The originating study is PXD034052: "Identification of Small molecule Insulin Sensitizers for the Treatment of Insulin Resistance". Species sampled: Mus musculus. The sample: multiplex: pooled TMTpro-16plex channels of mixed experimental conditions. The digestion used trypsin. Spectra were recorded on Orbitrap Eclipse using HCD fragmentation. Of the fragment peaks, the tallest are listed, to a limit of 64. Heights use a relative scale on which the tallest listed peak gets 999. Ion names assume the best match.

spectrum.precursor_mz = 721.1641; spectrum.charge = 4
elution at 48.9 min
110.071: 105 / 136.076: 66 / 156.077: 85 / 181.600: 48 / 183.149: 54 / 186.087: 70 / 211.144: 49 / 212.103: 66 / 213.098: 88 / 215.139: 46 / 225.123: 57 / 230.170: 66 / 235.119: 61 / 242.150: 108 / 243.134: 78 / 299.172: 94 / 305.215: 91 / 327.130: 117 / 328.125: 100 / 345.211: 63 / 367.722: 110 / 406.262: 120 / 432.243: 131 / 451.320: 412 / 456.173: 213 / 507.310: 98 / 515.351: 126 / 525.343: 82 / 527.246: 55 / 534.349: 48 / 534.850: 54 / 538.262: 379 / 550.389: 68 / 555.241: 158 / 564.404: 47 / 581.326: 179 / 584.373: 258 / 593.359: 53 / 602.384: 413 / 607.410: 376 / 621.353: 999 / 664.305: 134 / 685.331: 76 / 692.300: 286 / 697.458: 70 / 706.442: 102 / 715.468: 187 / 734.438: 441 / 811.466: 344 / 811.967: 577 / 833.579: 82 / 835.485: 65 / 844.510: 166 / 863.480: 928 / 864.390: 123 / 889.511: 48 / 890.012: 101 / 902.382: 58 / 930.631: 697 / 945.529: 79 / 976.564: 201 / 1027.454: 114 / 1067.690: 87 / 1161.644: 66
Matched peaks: 451.32 (y(1)) | 550.39 (y(2)) | 607.41 (y(3)) | 833.58 (y(5)) | 930.63 (y(6)) | 1067.69 (y(7)) | 534.35 (y(7) 2+) | 811.47 (y(12) 2+) | 889.51 (y(14) 2+) | 406.26 (b(1)) | 507.31 (b(2)) | 621.35 (b(3)) | 734.44 (b(4)) | 863.48 (b(5)) | 976.56 (b(6)) | 1161.64 (b(8)) | 593.36 (a(3)) | 706.44 (a(4)) | 835.49 (a(5)) | 183.15 (int PL-CO) | 186.09 (int QG) | 211.14 (int PL) | 212.10 (int PN) | 215.14 (int IE-CO) | 225.12 (int IE-H2O) | 235.12 (int HP) | 242.15 (int LQ) | 243.13 (int IE) | 299.17 (int LQG) | 327.13 (int PND) | 456.17 (int PNDE) | 555.24 (int PNDEV) | 692.30 (int PNDEVH) | 110.07 (imm H) | 305.22 (tag ion) | 534.85 (y(7) 2+ isotope) | 811.97 (y(12) 2+ isotope) | 890.01 (y(14) 2+ isotope)
Matches:
* (tmtpro)-TTNIELQGVPNDEVHPLLGVK(tmtpro) 99%
Calculated mass: 2880.6206 Da
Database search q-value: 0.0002
Protein match: Retinoblastoma-binding protein 5 (Rbbp5, Q8BX09)
Species: Mus musculus
Order not fixed by the main ion series: P10-V14